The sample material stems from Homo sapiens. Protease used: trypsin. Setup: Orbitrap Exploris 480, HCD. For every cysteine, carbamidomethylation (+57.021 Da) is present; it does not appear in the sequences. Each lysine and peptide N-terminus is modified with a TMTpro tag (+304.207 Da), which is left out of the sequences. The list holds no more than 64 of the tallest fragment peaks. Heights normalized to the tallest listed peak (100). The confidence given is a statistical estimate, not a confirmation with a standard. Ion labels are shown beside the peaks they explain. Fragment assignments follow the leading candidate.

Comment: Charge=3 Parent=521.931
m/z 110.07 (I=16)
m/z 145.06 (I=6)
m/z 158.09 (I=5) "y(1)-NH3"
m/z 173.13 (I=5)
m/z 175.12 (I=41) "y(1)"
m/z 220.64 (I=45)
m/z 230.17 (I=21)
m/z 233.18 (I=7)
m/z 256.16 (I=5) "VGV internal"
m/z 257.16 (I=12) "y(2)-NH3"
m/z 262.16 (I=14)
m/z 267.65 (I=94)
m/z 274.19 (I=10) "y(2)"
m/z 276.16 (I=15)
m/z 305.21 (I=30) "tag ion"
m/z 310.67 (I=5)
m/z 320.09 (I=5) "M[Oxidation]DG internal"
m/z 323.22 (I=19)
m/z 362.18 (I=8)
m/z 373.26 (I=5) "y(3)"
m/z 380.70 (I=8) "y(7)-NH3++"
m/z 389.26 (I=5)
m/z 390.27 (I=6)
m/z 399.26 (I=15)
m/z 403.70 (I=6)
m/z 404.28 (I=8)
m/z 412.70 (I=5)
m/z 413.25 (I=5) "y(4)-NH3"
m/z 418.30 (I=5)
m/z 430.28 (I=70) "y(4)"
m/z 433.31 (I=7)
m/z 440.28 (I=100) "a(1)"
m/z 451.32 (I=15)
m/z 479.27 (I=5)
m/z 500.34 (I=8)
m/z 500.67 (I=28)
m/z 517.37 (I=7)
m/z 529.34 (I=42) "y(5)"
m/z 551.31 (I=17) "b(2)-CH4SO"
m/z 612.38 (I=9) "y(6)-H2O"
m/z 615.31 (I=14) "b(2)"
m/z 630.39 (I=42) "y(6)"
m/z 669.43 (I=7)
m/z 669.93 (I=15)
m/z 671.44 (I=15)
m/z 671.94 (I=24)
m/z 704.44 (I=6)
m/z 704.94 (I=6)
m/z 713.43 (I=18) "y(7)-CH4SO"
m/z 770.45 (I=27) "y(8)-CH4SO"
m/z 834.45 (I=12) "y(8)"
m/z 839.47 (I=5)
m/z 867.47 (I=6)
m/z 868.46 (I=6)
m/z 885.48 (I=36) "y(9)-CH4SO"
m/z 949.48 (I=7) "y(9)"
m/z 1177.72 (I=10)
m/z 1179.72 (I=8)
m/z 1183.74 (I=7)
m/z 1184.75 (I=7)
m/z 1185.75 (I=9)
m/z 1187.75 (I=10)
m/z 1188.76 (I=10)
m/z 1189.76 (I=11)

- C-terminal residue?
  That is arginine (R).

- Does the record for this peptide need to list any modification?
  Yes, it has oxidation on M2 and oxidation on M5.

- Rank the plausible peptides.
  YM[Oxidation]DGM[Oxidation]TVGVVR, confident

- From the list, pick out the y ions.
  y1, y2, y3, y4, y5, y6, y8 and y9.